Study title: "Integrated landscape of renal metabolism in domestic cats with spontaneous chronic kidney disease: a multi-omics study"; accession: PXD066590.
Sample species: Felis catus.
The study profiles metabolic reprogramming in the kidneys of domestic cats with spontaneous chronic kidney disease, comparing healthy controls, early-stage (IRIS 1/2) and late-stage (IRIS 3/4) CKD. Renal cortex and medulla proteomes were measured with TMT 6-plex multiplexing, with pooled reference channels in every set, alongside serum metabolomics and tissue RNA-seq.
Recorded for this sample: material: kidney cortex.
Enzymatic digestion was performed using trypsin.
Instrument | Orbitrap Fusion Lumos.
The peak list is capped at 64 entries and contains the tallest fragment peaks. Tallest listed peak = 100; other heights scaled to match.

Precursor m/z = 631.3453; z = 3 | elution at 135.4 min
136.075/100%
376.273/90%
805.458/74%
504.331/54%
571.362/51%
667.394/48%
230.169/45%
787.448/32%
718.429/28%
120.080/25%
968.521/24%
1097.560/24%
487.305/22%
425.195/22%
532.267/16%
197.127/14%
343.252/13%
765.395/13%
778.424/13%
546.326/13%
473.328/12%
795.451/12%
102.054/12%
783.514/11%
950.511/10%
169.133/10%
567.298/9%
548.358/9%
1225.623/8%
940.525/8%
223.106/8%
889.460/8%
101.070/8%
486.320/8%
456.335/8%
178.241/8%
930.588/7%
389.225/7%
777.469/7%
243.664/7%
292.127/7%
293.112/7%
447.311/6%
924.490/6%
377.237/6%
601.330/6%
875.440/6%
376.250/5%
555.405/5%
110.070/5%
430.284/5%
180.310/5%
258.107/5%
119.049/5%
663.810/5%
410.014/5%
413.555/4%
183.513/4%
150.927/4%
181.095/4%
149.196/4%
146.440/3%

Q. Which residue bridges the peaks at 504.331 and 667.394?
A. The gap is 163.063, which matches tyrosine (Y), residue mass 163.063.

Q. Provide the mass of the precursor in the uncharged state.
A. Neutral mass: 1891.014 Da; formula: (m/z − 1.00728) × 3.

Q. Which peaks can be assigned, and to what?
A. 376.273 = y1+, 504.331 = y2+, 667.394 = y3+, 795.451 = y4+, 924.490 = y5+, 343.252 = b1+, 456.335 = b2+, 571.362 = b3+, 718.429 = b4+, 805.458 = b5+, 968.521 = b6+, 1097.560 = b7+, 1225.623 = b8+, 486.320 = y2-H2O+, 487.305 = y2-NH3+, 778.424 = y4-NH3+, 787.448 = b5-H2O+, 950.511 = b6-H2O+, 777.469 = a5+, 940.525 = a6+, 258.107 = int. EQ, 292.127 = int. QY, 293.112 = int. YE, 101.070 = imm(Q), 102.054 = imm(E), 120.080 = imm(F), 136.075 = imm(Y), 230.169 = cleaved tag

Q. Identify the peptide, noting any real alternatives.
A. (+229.16)-LLDFSYEQYQK(+229.16) (99%)

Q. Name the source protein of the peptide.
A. Nicalin (NCLN, A0ABI8ARF0), residues 89 to 99.